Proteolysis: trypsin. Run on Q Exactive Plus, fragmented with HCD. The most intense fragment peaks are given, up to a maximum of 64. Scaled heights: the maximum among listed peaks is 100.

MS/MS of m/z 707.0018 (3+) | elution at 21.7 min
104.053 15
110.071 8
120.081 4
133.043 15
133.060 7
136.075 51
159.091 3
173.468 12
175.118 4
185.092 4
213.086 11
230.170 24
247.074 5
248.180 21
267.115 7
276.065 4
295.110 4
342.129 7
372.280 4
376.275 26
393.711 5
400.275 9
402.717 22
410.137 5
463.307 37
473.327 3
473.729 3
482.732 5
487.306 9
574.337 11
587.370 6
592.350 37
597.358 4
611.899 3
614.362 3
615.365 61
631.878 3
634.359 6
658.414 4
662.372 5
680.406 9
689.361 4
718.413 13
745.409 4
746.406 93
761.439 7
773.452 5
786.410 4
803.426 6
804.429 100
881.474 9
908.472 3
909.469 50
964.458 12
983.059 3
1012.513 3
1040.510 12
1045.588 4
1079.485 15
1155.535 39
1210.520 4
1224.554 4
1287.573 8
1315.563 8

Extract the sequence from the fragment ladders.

Precursor: m/z 707.0018; charge: 3+; neutral mass: 2117.984 Da.

Beginning at water plus a proton (19.018), read the y ions from the C-terminus:
y1 376.275: +357.257 = K(+229.16)
y2 463.307: +87.032 = S
y3 592.350: +129.043 = E
y5 804.429: +212.079 = a gap (could be D + P, in either order)
y6 964.458: +160.029 = C(+57.02)
y7 1079.485: +115.027 = D
y8 1210.520: +131.035 = M
End of the y ladder to MH+: 908.47 = an unread stretch

Start at 1.007 (a proton) and follow the b series from the N-terminus:
b2 400.275: +399.268 = a gap (could be A + V, or G + L/I, after taking off the terminal +229.16, in either order)
b3 487.306: +87.031 = S
b4 615.365: +128.059 = Q
b5 746.406: +131.041 = M
b6 909.469: +163.063 = Y
b7 1040.510: +131.041 = M
b8 1155.535: +115.025 = D
b9 1315.563: +160.028 = C(+57.02)

Reading, N- to C-terminus: [399.268 Da]SQMYMDC(cam)[212.079 Da]ESK(tmt) (unresolved stretches are given as masses).

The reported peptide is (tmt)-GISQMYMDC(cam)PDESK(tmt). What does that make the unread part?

399.268 = (tmt)-GI (calculated 399.268)
212.079 = PD (calculated 212.080)
Peptide mass: 2117.984 Da (calculated).

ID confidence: 99%
Fragment assignments: 104.05 imm(M), 133.04 imm(C(cam)), 136.08 imm(Y), 185.09 int(PD-28), 213.09 int(PD), 230.17 cleaved tag, 247.07 int(MD), 267.12 int(MY-28), 276.07 int(DC(cam)), 295.11 int(MY), 342.13 int(PDE), 372.28 a2, 376.28 y1, 393.71 y5-18(2+), 400.28 b2, 402.72 y5(2+), 410.14 int(YMD), 463.31 y2, 473.73 y6-18(2+), 482.73 y6(2+), 487.31 b3, 574.34 y3-18, 587.37 a4, 592.35 y3, 597.36 b4-18, 615.37 b4, 689.36 y4-18, 718.41 a5, 746.41 b5, 786.41 y5-18, 804.43 y5, 881.47 a6, 909.47 b6, 964.46 y6, 1012.51 a7, 1040.51 b7, 1079.49 y7, 1155.54 b8, 1210.52 y8, 1287.57 a9, 1315.56 b9